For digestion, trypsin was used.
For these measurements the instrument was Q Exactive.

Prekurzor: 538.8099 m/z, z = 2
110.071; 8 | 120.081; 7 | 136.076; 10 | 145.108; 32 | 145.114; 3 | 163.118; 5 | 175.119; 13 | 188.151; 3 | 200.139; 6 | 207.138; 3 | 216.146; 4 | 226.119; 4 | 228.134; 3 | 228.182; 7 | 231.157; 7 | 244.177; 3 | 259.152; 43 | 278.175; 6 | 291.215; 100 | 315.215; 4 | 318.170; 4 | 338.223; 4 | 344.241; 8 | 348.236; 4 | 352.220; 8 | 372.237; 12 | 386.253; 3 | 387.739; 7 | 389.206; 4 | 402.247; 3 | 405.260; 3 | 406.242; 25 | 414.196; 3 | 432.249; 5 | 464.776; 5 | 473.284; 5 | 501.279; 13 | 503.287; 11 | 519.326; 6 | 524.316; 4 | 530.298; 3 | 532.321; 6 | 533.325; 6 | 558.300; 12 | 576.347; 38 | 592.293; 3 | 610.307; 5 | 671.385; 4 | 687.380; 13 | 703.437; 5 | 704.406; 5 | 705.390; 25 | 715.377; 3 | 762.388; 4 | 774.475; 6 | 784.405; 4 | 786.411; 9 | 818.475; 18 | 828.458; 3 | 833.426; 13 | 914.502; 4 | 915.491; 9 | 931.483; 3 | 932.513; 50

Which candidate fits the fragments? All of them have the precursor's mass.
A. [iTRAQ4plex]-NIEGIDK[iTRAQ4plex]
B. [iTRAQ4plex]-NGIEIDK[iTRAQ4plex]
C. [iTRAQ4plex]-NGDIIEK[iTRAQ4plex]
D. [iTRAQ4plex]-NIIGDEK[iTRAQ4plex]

Option A. For the b and y ions, the match counts are 12 for A, 8 for B, 4 for C and 6 for D.

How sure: 99%
Annotated peaks: 145.108 is tag ion; 231.157 is a1; 259.152 is b1; 291.215 is y1; 344.241 is a2; 372.237 is b2; 406.242 is y2; 473.284 is a3; 501.279 is b3; 519.326 is y3; 530.298 is p-17^2; 558.300 is b4; 576.347 is y4; 671.385 is b5; 687.380 is y5-18; 705.390 is y5; 786.411 is b6; 818.475 is y6